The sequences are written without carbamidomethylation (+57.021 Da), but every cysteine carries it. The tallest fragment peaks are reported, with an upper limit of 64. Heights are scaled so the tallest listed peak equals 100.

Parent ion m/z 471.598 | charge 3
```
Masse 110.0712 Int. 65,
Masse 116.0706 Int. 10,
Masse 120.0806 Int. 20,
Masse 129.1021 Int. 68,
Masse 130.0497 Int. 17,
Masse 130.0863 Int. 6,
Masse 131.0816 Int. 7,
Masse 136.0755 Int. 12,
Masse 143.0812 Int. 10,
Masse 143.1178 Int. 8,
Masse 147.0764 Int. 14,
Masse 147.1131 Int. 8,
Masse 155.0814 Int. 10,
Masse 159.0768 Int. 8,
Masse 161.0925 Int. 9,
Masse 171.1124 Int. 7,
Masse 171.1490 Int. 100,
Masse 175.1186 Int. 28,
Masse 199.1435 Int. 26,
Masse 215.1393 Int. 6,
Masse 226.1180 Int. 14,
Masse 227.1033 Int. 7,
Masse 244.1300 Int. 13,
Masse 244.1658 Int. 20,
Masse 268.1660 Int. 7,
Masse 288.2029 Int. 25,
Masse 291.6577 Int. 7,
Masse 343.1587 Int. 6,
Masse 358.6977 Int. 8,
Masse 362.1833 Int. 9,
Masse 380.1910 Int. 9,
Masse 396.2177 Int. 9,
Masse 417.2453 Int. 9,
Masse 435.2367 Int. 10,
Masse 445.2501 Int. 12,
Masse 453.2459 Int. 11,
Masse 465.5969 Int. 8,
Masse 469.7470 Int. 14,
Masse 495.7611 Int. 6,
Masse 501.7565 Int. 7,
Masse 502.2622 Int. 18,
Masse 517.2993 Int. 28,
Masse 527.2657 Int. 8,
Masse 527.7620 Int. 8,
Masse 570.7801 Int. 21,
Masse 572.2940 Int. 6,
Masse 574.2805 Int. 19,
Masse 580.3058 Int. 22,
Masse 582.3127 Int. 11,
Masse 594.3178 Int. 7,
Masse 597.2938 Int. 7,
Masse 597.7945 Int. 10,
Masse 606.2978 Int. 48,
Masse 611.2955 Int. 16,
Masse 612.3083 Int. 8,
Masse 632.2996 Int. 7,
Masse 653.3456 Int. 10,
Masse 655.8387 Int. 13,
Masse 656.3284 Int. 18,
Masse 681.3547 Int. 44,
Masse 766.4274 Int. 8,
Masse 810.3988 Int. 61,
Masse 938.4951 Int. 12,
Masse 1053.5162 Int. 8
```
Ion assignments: 110.0712 = imm. H, 175.1186 = y1, 215.1393 = a2, 291.6577 = y5++, 362.1833 = b3-H2O, 380.1910 = b3, 445.2501 = y4, 465.5969 = p-H2O+++, 517.2993 = y10++, 582.3127 = y5, 653.3456 = y6, 766.4274 = y7
Top hit: ELHPGLLAHQAAR, probability 0.99
Modifications: none
Chemical formula: C62H101N21O17
Calculated monoisotopic mass: 1411.7684 Da
Bonds covered: 6 of 12
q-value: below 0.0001
Precursor neutral mass: 1411.772 Da
Order taken from the database: E1-H3, P4-L6, Q10-A12

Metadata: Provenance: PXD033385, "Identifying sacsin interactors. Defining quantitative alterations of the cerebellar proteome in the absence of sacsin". The study covers Homo sapiens and Mus musculus. Sample conditions: strain: C57BL/6; material: cerebellum; genotype: wild type; extract: whole tissue lysate (8 M urea); method: Orbitrap Exploris 480. The peptides come from proteins digested with trypsin. Fragmentation used: HCD.